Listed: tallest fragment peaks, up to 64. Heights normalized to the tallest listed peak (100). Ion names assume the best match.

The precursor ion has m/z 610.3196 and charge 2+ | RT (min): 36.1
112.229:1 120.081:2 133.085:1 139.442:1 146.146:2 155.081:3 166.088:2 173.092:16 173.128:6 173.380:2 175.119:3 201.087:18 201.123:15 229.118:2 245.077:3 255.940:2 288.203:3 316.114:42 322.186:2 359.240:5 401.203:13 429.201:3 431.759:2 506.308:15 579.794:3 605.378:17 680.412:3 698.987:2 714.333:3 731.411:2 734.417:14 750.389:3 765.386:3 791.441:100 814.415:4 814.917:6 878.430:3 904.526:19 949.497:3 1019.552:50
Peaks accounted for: Imm-F (120.08) | a2 (173.09) | y1 (175.12) | b2 (201.09) | internal-DI-CO (201.12) | internal-DI (229.12) | internal-ED (245.08) | y2 (288.20) | b3 (316.11) | y3 (359.24) | a4 (401.20) | b4 (429.20) | y4 (506.31) | y5 (605.38) | b7 (714.33) | y6 (734.42) | y7 (791.44) | y8 (904.53) | y9 (1019.55)
Possible peptides:
* AEDIGEVFALR | secure, 99%
Protein's organism: Ferrimicrobium acidiphilum

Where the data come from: Species sampled: Ferrimicrobium acidiphilum DSM 19497. Experimental condition: strain: DSM 19497; material: cells. Protein cleavage by trypsin. The instrument was Orbitrap Fusion, and the fragmentation method was HCD.